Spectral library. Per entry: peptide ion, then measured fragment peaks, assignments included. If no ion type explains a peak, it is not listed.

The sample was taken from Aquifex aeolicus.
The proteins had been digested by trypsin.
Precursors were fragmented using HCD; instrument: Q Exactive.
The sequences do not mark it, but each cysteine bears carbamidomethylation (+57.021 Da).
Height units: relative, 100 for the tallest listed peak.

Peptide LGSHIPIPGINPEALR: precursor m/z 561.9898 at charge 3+
175.1182 : 61% (y1), 268.1668 : 18% (internal IPG), 288.2039 : 16% (y2), 293.1716 : 74% (y5++), 341.1447 : 19% (internal NPE)
359.2376 : 20% (y3), 382.2075 : 18% (internal PGIN), 395.2040 : 28% (b4), 480.2927 : 31% (a5), 483.7700 : 22% (y9++)
488.2858 : 18% (y4), 508.2891 : 86% (b5), 585.3341 : 100% (y5), 605.3424 : 18% (b6), 654.3466 : 19% (b13-H2O++)
682.3409 : 15% (y6-NH3), 699.3828 : 83% (y6), 718.4285 : 54% (b7), 795.4437 : 71% (y7-NH3), 869.4855 : 24% (y8)
872.5015 : 59% (b9), 966.5225 : 29% (y9), 985.5713 : 23% (b10)
How sure: 0.99